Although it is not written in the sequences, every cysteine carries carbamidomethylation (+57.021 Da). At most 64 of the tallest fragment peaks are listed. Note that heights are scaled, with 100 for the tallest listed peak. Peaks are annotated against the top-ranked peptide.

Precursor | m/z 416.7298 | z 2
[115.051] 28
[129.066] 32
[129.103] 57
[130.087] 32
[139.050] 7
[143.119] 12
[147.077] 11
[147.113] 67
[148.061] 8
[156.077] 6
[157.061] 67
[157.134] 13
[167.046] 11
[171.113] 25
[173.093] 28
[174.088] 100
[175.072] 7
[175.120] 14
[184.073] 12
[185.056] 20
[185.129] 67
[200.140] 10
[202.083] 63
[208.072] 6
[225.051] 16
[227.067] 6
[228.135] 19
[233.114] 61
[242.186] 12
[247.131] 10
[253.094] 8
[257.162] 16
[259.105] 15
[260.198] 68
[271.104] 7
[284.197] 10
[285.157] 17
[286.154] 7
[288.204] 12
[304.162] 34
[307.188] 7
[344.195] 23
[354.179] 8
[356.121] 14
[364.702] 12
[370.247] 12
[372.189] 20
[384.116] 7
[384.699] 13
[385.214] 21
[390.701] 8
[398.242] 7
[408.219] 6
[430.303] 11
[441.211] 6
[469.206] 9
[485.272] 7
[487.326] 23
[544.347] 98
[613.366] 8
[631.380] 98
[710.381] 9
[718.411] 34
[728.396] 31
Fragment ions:
a2 174.088
y6 544.347
y7 631.380
y2 260.198
y1 147.113
internal-SS-H2O 157.061
b2 202.083
y1-H2O 129.103
y8 718.411
y1-NH3 130.087
internal-GG 115.051
internal-GI 171.113
y5 487.326
b2-NH3 185.056
internal-GGI 228.135
internal-GGGI 285.157
internal-SGGG 259.105
internal-GI-CO 143.119
y2-H2O 242.186
b2-H2O 184.073
y4 430.303
internal-SS-CO 147.077
internal-GIL 284.197
y7-H2O 613.366
internal-SS 175.072
b3-H2O 271.104
y7-H2O^2+ 307.188
p-NH3^2+ 408.219
Interpretation: NSSGGGILK (prob. 99%)
Molecular formula: C34H61N11O13
Calculated mass: 831.4450 Da
Bonds covered: 7 of 8
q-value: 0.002
Protein match: dynamin GTPase (AXG93_1838s1110, A0A176WGT2)
Precursor neutral mass: 831.445 Da
Specificity: one end was not made by the enzyme
Stretches of unproven order: G6-I7

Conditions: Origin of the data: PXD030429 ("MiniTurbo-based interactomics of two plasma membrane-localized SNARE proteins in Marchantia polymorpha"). The sample was sourced from Marchantia polymorpha. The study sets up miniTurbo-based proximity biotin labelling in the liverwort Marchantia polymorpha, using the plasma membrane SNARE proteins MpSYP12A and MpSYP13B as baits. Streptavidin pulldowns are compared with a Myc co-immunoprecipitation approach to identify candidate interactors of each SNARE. The proteins were cleaved with trypsin. Acquired on Q Exactive with HCD.